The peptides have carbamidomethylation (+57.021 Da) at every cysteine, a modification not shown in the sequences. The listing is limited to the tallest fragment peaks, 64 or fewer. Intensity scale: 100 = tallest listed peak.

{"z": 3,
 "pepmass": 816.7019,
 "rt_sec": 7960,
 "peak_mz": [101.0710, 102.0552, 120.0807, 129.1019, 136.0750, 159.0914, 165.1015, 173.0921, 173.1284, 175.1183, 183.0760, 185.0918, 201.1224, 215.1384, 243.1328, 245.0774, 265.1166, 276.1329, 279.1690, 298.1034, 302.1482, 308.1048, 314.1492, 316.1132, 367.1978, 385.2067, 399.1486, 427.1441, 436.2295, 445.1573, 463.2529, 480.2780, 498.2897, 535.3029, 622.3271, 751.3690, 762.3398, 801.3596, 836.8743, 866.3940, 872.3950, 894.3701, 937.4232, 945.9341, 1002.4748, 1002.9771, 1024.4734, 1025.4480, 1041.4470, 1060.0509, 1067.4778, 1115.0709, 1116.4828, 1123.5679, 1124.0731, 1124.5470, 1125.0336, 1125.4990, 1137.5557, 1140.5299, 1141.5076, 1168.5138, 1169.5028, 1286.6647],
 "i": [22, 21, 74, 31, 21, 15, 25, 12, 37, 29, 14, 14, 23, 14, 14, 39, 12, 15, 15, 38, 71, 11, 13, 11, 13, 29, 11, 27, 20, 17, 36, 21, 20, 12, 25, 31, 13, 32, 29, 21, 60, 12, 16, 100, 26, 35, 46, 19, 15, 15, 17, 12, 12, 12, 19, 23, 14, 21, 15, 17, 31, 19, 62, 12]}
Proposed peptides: {"EADELFAAGEYQ(deam)VGTDESVFNR": "90%"}
Modified residues: deamidation on Q12; Monoisotopic mass: 2447.0765 Da; Precursor mass error: +3.0 ppm; Matched intensity: 50%; Bonds covered: 13 of 21; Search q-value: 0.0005; From protein: Annexin (DPMN_098065, A0A9D4R6A9); Position in protein: 184-205; Neutral mass: 2447.084 Da; Residues the ladder does not order: E1-D3, G9-V13, G14-T15, F20-N21
Ions assigned: 175.1183 = y1, 436.2295 = y3, 535.3029 = y4, 622.3271 = y5, 751.3690 = y6, 866.3940 = y7, 1024.4734 = y9, 801.3596 = y14^2+, 836.8743 = y15^2+, 872.3950 = y16^2+, 945.9341 = y17^2+, 1002.4748 = y18^2+, 316.1132 = b3, 445.1573 = b4, 937.4232 = y17-17^2+, 183.0760 = b2-18, 298.1034 = b3-18, 427.1441 = b4-18, 102.0552 = a1, 173.0921 = a2, 215.1384 = int(EL-28), 243.1328 = int(EL), 245.0774 = int(DE), 120.0807 = imm(F), 136.0750 = imm(Y), 1002.9771 = y18^2+ isotope

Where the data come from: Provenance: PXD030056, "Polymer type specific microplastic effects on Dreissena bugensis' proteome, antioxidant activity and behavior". Material from Dreissena rostriformis bugensis was analysed. Conditions of this sample: material: digestive gland. Proteins were cut into peptides with trypsin. The mass spectrometer was Q Exactive HF-X.